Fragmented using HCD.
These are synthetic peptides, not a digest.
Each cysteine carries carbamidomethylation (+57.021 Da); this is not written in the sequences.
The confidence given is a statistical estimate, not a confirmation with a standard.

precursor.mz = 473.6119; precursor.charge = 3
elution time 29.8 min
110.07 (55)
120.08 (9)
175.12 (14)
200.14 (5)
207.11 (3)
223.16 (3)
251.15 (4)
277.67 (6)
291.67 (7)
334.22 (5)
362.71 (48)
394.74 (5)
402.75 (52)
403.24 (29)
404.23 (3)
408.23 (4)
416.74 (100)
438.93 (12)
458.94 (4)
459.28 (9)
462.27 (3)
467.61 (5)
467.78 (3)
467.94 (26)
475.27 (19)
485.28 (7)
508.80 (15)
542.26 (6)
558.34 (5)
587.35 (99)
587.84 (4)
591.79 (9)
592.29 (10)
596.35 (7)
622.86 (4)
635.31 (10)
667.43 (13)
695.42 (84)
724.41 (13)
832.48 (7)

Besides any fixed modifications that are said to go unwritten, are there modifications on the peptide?
No reportable modification.

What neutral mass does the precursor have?
It comes to 1417.814 Da, via (m/z − 1.00728) × 3.

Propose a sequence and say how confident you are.
NLRTPLHLAVER
Confidence: 0.99

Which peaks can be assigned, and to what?
175.12 y1, 587.35 y5, 724.41 y6, 362.71 y6^2, 467.78 y8^2, 596.35 y10^2, 485.28 b4, 291.67 b5^2, 695.42 b6, 832.48 b7, 416.74 b7^2, 508.80 b9^2, 558.34 b10^2, 622.86 b11^2, 587.84 y10-NH3^2, 408.23 b7-NH3^2, 200.14 a2, 667.43 a6, 467.61 p-H2O^3, 467.94 p-NH3^3, 223.16 int(LH-CO), 251.15 int(LH), 110.07 immonium H

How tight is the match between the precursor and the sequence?
Against the calculated m/z of 473.6124, the error is -1.1 ppm.

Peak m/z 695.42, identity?
It is b6 at m/z 695.42: the first 6 residues (NLRTPL), charge 1+.

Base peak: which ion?
The ion at m/z 416.74 is b7^2, corresponding to the first 7 residues (NLRTPLH), charge 2+.

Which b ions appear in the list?
b4, b5, b6, b7, b9, b10 and b11.